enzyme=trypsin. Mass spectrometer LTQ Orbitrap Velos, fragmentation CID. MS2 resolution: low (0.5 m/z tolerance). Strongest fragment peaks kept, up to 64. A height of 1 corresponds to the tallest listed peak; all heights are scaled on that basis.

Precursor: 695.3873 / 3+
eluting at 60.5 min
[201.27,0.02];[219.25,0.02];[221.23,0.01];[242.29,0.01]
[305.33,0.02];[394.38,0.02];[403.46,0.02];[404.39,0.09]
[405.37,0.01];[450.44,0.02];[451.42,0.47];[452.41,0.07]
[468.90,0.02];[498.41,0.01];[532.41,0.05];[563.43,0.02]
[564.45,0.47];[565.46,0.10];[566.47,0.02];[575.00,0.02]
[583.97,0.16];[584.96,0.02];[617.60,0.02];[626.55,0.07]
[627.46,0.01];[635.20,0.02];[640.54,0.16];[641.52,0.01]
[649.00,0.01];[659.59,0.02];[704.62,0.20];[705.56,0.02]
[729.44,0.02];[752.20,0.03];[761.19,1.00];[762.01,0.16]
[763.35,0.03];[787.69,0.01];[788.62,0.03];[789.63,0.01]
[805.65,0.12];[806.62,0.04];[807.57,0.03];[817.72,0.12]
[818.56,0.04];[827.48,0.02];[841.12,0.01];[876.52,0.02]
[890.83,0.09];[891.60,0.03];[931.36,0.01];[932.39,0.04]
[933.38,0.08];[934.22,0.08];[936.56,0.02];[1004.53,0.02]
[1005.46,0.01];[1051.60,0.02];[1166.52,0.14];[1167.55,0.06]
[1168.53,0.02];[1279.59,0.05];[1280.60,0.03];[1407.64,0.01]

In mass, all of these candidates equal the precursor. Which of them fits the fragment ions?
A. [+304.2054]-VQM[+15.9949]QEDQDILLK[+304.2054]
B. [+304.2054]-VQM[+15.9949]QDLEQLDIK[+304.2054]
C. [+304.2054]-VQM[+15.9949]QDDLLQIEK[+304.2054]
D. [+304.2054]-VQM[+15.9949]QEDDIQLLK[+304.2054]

D: [+304.2054]-VQM[+15.9949]QEDDIQLLK[+304.2054]. For the b and y ions, the match counts are 10 for A, 6 for B, 6 for C and 14 for D.

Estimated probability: 0.99
Peak identities: y4^2 at 403.46, b1 at 404.39, b1 isotope at 405.37, y1 at 451.42, y1 isotope at 452.41, b5^2 at 468.90, b2 at 532.41, y2 at 564.45, y2 isotope at 565.46, b7^2 at 583.97, b8^2 at 640.54, b9^2 at 704.62, b10^2 at 761.19, y4-NH3 at 788.62, y4-NH3 isotope at 789.63, y4 at 805.65, y4 isotope at 806.62, b11^2 at 817.72, b5 at 936.56, b6 at 1051.60, b7 at 1166.52, b7 isotope at 1167.55, b8 at 1279.59, b8 isotope at 1280.60